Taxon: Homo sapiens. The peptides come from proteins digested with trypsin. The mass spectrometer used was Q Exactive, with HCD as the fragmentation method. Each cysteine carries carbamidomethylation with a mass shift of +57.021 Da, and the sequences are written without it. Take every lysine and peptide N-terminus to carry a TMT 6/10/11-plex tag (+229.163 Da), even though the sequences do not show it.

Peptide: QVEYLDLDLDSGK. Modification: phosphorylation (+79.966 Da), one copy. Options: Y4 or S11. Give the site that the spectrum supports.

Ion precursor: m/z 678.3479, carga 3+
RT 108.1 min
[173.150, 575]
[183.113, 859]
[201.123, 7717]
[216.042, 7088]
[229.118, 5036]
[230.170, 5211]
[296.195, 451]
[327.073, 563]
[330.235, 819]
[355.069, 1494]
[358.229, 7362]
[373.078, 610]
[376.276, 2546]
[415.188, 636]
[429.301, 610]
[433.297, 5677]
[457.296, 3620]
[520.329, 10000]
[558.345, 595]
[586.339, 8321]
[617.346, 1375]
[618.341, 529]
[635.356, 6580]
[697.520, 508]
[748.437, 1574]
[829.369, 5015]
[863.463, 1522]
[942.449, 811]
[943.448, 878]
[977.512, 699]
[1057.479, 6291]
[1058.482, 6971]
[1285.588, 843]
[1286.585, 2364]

The site is Y4, that is, QVEY[Phospho]LDLDLDSGK. The assignment to Y4 agrees with y3 at 520.329, y4 at 635.356 and b6 at 1057.479, while the assignment to S11 does not.

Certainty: 0.99
Marked peaks: 201.123 is internal VE-CO, 216.042 is imm. Y(ph), 229.118 is internal VE, 230.170 is cleaved tag, 330.235 is a1, 355.069 is internal EY[Phospho]-H2O, 358.229 is b1, 373.078 is internal EY[Phospho], 376.276 is y1, 429.301 is a2, 433.297 is y2, 457.296 is b2, 520.329 is y3, 558.345 is a3, 586.339 is b3, 617.346 is y4-H2O, 635.356 is y4, 748.437 is y5, 829.369 is b4, 863.463 is y6, 942.449 is b5, 943.448 is b5 M+1, 1057.479 is b6, 1058.482 is b6 M+1, 1285.588 is b8